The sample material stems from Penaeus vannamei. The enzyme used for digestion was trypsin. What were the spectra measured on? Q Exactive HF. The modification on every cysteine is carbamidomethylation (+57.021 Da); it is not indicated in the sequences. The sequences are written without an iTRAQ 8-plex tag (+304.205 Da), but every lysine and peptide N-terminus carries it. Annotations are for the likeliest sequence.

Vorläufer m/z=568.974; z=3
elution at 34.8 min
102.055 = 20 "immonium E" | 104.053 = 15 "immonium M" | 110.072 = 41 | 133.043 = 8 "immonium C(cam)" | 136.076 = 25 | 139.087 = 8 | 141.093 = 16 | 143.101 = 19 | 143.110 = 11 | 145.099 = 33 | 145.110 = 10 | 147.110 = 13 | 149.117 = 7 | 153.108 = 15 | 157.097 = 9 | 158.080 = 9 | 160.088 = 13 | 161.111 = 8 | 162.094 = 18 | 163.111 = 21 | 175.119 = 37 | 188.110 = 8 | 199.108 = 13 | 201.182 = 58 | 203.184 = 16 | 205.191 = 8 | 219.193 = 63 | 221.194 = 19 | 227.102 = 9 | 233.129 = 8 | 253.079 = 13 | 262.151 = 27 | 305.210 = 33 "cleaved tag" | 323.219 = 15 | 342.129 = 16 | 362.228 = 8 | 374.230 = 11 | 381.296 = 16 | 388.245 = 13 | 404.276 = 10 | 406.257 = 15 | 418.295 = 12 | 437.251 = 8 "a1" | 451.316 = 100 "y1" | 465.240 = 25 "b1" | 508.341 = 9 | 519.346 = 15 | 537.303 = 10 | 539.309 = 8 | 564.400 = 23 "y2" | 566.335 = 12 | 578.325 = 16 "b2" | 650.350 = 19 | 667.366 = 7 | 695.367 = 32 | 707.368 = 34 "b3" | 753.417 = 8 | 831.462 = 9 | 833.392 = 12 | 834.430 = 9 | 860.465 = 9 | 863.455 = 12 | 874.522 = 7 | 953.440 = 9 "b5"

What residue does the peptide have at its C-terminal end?
Lysine [K].

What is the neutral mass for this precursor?
Applying (m/z − 1.00728) × 3 yields 1703.900 Da.

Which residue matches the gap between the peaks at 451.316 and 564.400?
Subtraction gives 113.084, which matches the residue mass of leucine or isoleucine (L/I) (113.084).

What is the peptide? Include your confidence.
CLEMDSTIK (very high, 99%)

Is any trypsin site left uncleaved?
No site was missed.

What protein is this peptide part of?
Putative hemocytin (C7M84_019118, A0A3R7P7D5), residues 2465 to 2473.

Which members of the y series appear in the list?
y1 and y2.